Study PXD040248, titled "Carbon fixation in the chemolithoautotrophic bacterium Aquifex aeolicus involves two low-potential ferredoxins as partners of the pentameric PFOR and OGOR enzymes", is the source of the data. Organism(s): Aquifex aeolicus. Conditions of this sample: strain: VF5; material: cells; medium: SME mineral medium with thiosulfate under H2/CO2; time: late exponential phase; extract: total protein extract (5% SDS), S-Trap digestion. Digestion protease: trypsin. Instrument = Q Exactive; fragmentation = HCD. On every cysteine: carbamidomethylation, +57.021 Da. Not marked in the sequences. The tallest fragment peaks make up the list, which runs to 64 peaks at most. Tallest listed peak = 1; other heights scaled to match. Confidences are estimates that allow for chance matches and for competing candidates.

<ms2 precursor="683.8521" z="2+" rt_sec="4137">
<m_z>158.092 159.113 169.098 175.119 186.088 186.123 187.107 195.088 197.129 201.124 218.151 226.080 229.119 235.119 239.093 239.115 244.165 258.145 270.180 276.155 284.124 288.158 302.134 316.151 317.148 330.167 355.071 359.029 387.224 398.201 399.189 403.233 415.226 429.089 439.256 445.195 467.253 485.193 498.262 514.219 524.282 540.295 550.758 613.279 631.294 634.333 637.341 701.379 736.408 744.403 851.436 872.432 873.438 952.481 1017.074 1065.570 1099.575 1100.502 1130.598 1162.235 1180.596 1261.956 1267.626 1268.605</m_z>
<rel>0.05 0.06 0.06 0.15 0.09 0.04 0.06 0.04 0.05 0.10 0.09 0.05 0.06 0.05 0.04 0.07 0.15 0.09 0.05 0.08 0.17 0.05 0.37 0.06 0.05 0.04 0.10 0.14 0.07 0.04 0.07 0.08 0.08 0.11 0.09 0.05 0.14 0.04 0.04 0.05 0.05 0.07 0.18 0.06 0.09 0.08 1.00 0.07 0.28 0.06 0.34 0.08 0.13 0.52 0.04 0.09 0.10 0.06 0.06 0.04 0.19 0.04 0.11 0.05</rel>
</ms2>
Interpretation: VSDLTDVPHVER (confidence 0.99)
Formula: C58H95N17O21
Calculated mass: 1365.6888 Da
Error: +0.6 ppm
Matched intensity: 59%
Backbone bonds with an ion: 9 of 11
Source protein: Acetolactate synthase small subunit (ilvH, O67703)
Protein's organism: Aquifex aeolicus
Measured neutral mass: 1365.690 Da
Stretches of unproven order: P8-H9, V10-E11
Peak assignments:
y1 +R: 175.119
y3 +VE: 403.233
y5 +PH: 637.341
y6 +V: 736.408
y7 +D: 851.436
y8 +T: 952.481
y9 +L: 1065.570
y10 +D: 1180.596
y11 +S: 1267.626
b2 +VS: 187.107
b3 +D: 302.134
b6 +LTD: 631.294
y1-17: 158.092
y9-18(2+): 524.282
b2-18: 169.098
b3-18: 284.124
b6-18: 613.279
a2: 159.113
int VP: 197.129
int DL-28: 201.124
int DL: 229.119
int PH: 235.119
int SDL: 316.151
int DLT: 330.167
int DLTD: 445.195